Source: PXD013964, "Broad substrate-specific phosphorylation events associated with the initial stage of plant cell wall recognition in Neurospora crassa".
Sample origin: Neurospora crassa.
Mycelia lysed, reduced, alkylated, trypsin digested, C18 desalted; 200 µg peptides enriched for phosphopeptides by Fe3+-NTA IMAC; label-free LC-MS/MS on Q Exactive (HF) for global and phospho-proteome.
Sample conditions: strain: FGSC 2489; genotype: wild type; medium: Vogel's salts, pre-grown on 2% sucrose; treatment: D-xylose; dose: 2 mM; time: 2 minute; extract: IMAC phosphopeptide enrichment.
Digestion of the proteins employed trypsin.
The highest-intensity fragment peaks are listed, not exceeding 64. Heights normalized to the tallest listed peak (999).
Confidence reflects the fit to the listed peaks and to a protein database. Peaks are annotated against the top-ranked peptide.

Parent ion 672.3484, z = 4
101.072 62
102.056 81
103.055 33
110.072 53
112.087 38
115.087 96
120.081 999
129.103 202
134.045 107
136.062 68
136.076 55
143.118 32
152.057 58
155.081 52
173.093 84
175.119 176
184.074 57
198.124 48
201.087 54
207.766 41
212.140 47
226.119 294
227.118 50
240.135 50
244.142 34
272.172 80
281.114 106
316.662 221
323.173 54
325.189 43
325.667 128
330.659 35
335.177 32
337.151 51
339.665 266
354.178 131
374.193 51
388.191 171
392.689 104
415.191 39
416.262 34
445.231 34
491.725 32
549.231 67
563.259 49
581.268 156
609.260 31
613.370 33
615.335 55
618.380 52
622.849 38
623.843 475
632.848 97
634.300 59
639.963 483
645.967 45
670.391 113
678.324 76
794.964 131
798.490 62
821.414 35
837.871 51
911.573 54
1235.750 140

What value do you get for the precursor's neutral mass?
2685.364 Da, which is the difference m/z − 1.00728 multiplied by 4.

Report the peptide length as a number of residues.
Its length is 23 residues.

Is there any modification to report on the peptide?
Yes: phosphorylation on S5.

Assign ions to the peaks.
175.119,y1+ +R
613.370,y5+
670.391,y6+ +G
798.490,y7+ +K
911.573,y8+ +I
1235.750,y11+ +PQV
618.380,y11++
794.964,y14++ +PQQ
415.191,b3+ +ERE
581.268,b5-H3PO4+
678.324,b6-H3PO4+
339.665,b6-H3PO4++
388.191,b7-H3PO4++
102.056,a1+
323.173,int. PPQ
325.189,int. PQV
354.178,int. QPQ
101.072,immonium Q
112.087,immonium R-NH3

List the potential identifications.
EREPS(+79.97)PPPQPQQPQVIKGPVIER - near certain, 99%